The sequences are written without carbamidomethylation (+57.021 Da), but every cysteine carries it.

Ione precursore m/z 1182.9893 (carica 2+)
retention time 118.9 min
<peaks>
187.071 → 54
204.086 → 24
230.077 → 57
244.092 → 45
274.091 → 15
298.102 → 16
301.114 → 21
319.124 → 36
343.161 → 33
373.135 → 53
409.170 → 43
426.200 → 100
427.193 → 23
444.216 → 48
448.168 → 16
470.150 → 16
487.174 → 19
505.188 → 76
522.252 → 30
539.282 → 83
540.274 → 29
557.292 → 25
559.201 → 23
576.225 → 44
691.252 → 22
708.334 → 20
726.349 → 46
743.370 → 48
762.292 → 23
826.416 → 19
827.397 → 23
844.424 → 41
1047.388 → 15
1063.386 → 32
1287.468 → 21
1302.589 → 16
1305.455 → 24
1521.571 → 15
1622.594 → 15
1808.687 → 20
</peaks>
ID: DNLTLWTSENQGDEADAGEGEN
ID confidence: high
Competing matches: none close
Formula: C95H141N27O44; Calculated mass: 2363.9626 Da; Precursor error: +0.6 ppm; Backbone bonds with an ion: 12 of 21; Protein: 14-3-3 protein beta/alpha-A (LOC113050233, A0A6P6K944); Protein positions: 223-244; Stretches of unproven order: D1-N2, T4-L5, S8-Q11, G12-E14, G20-N22
Explained peaks: 187.071: internal-AD | 230.077: b2 | 244.092: y2-H2O | 301.114: y3-H2O | 319.124: y3 | 343.161: b3 | 373.135: internal-GDEA | 426.200: b4-H2O | 448.168: y4 | 487.174: y5-H2O | 505.188: y5 | 539.282: b5-H2O | 557.292: b5 | 559.201: y6-NH3 | 576.225: y6 | 691.252: y7 | 726.349: b6-NH3 | 743.370: b6 | 762.292: y8 | 826.416: b7-H2O | 827.397: b7-NH3 | 844.424: b7 | 1063.386: y11 | 1287.468: y13-H2O | 1302.589: b11 | 1521.571: y15 | 1622.594: y16 | 1808.687: y17

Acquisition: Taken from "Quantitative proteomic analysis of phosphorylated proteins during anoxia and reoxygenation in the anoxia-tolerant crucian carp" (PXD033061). The sample was sourced from Carassius carassius. Recorded for this sample: material: brain; extract: phosphopeptides (TiO2 enrichment). Proteins were proteolysed with trypsin. For these measurements the instrument was Q Exactive.